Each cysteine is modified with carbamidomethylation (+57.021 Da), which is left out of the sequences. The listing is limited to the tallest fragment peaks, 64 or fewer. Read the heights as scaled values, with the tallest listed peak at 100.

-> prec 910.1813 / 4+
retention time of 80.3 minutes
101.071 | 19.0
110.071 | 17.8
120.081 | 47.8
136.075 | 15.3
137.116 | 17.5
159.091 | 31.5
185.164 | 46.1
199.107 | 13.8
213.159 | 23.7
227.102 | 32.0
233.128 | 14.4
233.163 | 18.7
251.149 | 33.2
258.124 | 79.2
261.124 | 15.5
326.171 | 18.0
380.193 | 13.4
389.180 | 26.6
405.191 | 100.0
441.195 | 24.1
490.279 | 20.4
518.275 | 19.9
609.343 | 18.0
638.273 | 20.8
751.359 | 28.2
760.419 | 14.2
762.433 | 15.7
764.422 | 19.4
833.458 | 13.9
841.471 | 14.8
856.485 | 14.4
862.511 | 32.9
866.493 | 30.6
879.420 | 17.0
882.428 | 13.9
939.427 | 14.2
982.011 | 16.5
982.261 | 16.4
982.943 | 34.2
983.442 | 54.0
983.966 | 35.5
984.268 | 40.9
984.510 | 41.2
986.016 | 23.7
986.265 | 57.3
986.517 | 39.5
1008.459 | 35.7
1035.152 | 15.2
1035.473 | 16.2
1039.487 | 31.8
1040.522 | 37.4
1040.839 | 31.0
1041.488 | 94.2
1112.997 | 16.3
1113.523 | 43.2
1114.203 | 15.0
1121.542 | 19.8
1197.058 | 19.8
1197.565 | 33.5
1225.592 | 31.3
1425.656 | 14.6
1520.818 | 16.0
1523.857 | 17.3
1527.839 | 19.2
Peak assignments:
y5: 609.343
y15^2: 939.427
y16^2 +S: 982.943
y17^2 +L: 1039.487
y20^2 +PAF: 1197.058
y26^3: 1008.459
b2 +WA: 258.124
b3 +F: 405.191
b4 +I: 518.275
b9-18: 1041.488
a4: 490.279
internal-PEV: 326.171
internal-PEVD: 441.195
imm(Q): 101.071
imm(H): 110.071
imm(F): 120.081
imm(W): 159.091
y16^2 iso1: 983.442
y20^2 iso1: 1197.565
Possible sequences: {"WAFIPEVDTEGPAFLSDVEENHQECKPHTVR": "probable, 90%"}
Calculated monoisotopic mass: 3636.6943 Da
Mass error: +0.5 ppm
Intensity explained: 40%
Source protein: Protein DOP1B (DOP1B, Q9Y3R5)
Observed mass: 3636.696 Da
Residues whose order the peaks leave open: W1-A2, E6-G11, P12-F14, D17-K26, P27-R31

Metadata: In terms of species, the sample is from Homo sapiens. Recorded for this sample: extract: whole proteome; method: triplex SILAC (light/medium/heavy), basic reversed-phase fractionation, Q Exactive; silac mix: light lenalidomide 1 uM, medium lenalidomide 10 uM, heavy DMSO; fraction: 08. Digestion was done with trypsin. Tandem mass spectra were obtained by HCD.